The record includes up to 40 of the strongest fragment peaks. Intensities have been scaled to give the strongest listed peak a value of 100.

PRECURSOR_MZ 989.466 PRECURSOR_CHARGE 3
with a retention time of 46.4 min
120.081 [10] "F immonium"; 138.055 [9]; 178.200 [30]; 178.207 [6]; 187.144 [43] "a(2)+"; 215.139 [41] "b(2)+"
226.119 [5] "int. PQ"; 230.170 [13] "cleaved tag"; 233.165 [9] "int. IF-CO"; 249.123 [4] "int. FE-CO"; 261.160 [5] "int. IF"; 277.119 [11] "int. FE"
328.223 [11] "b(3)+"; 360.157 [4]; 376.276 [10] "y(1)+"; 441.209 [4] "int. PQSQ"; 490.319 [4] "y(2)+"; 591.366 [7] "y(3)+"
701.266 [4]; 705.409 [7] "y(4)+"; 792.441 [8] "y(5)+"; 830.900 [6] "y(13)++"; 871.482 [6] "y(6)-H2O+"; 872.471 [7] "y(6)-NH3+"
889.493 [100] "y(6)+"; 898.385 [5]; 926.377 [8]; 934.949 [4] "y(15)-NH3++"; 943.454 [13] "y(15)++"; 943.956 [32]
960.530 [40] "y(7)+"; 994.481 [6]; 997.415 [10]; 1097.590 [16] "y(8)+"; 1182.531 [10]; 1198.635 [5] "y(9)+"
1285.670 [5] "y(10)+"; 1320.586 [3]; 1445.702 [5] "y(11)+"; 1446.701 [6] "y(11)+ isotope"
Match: TLIFESEC(cam)TPQSQC(cam)STHAPSNTNK(tmt) (confident, 99%)
Mods: carbamidomethylation on C8, carbamidomethylation on C14 and a TMT 6/10/11-plex tag on K24; Bond coverage: 15 of 23; Measured neutral mass: 2965.376 Da

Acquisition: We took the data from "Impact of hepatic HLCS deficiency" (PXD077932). organism=Mus musculus. Sample conditions: run type: fraction series; material: liver; genotype: Hlcs floxed; time: 24 h fasted; tmt mix: eGFP-injected control and iCre-injected Hlcs liver knockout; fraction: 21. Protease used: trypsin. Run on Orbitrap Fusion Lumos, fragmented with HCD.